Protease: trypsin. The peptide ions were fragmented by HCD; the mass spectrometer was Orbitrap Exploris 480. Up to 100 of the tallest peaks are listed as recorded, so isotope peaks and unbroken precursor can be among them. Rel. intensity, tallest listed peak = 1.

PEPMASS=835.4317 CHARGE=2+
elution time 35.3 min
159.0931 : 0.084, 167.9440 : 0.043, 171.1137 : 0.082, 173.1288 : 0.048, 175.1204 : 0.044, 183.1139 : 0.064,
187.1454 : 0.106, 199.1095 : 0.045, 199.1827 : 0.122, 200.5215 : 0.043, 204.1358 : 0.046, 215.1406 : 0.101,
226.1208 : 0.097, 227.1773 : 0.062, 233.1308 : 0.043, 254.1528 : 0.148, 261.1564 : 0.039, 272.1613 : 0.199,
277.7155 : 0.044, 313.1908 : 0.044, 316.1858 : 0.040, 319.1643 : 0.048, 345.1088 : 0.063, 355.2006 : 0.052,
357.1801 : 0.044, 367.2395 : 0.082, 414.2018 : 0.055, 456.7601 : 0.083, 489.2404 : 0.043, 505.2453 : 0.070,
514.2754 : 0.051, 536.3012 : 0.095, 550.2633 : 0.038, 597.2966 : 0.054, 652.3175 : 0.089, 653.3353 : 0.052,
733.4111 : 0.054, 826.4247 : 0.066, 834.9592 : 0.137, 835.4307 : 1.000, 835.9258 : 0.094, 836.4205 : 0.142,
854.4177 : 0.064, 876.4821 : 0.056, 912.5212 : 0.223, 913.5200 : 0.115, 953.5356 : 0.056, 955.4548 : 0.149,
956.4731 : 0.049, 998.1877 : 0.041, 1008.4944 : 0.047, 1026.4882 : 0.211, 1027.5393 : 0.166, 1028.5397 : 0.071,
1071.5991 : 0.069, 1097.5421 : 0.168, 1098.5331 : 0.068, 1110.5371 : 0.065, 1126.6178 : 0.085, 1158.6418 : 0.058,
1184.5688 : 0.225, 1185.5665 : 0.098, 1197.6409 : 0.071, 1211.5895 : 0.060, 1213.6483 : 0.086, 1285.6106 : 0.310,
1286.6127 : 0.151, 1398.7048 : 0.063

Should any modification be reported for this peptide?
Yes. Present: deamidation on N14.

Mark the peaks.
204.1358 y2, 319.1643 y3, 505.2453 y4, 652.3175 y5, 854.4177 y7, 955.4548 y8, 1026.4882 y9, 1097.5421 y10, 1184.5688 y11, 1285.6106 y12, 1398.7048 y13, 171.1137 b2, 272.1613 b3, 1008.4944 y9-H2O, 254.1528 b3-H2O, 367.2395 b4-H2O, 826.4247 precursor-H2O++, 835.4307 precursor++, 187.1454 internal IT-CO, 215.1406 internal IT, 159.0931 imm W, 835.9258 precursor++ iso1, 836.4205 precursor++ iso2, 1185.5665 y11 iso1, 1286.6127 y12 iso1

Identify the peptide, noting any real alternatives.
GITITSAATTTFWN[+0.9840]GK
How sure: firm, 99%
Lower-ranked matches: none

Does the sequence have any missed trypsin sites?
No.

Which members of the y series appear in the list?
y2, y3, y4, y5, y7, y8, y9, y10, y11, y12 and y13.